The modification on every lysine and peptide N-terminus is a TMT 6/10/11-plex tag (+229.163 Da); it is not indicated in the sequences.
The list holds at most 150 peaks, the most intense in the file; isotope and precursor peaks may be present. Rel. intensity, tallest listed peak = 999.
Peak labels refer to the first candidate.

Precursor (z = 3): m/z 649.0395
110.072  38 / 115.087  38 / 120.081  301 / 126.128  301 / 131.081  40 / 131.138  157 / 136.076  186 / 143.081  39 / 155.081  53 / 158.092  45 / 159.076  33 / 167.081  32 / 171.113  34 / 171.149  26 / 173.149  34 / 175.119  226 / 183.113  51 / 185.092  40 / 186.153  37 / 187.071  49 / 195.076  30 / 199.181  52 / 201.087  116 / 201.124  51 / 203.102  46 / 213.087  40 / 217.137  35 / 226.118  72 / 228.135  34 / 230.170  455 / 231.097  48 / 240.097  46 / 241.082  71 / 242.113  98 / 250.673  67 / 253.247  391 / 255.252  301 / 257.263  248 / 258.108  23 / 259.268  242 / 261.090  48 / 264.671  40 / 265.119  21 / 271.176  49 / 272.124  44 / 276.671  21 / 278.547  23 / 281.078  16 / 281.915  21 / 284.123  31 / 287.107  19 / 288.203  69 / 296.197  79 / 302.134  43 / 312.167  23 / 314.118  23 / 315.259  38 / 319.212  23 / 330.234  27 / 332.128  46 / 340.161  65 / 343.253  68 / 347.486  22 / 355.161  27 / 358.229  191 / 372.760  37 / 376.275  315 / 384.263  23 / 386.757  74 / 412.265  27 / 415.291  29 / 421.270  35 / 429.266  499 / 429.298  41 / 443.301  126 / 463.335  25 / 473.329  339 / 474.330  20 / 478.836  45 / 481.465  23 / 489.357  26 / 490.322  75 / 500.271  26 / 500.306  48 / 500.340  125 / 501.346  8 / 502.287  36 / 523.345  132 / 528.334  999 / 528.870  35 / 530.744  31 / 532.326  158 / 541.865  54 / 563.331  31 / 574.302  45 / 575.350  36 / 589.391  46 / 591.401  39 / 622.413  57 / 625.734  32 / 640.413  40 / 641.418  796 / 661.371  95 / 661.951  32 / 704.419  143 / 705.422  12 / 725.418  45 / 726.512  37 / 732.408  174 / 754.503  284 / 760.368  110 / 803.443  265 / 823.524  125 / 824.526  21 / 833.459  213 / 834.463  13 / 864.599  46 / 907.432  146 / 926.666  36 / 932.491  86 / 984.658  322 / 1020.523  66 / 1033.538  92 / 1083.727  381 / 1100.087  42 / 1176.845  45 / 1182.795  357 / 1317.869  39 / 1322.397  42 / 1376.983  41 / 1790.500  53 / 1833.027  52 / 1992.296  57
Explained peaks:
  175.119 y1 +R
  288.203 y2 +L
  532.326 y4 +MI
  661.371 y5 +E
  732.408 y6 +A
  803.443 y7 +A
  932.491 y8 +E
  1033.538 y9 +T
  358.229 b1 +Q
  429.266 b2 +A
  528.334 b3 +V
  641.418 b4 +L
  754.503 b5 +L
  158.092 y1-NH3
  271.176 y2-NH3
  384.263 y3-NH3
  823.524 b6-H2O
  330.234 a1
  500.340 a3
  726.512 a5
  272.124 int. EAA
  284.123 int. ATE-H2O
  302.134 int. ATE
  314.118 int. AEM-H2O
  332.128 int. AEM
  230.170 intact tag
  126.128 tag reporter
  131.138 tag reporter
  501.346 a3 iso1
  824.526 b6-H2O iso1
Proposed peptides:
#1 QAVLLSATEAAEMILR	99%
Chemical formula: C82[13C]4H150N21[15N]O26S; Monoisotopic mass: 1944.0917 Da; Precursor mass error: +2.6 ppm; Explained intensity: 41%; Bonds covered: 13 of 15; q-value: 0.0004; Protein: CCT-beta (KIW84_034237, A0A9D4XY30); Taxon: Pisum sativum; Observed mass: 1944.097 Da; Order not shown by the fragments: S6-A7, M13-I14

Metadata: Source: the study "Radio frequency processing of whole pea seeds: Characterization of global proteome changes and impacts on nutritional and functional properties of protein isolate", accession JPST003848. Species of origin: Lathyrus oleraceus subsp. oleraceus. Yellow pea seeds were treated with radio frequency processing and the protein isolate was analysed by TMT-labelled global proteomics. Runs are fractions of two TMT plexes; the mixed conditions are labelled within each run. Experimental condition: material: seed protein isolate. Digestion was done with trypsin. Which instrument? Q Exactive.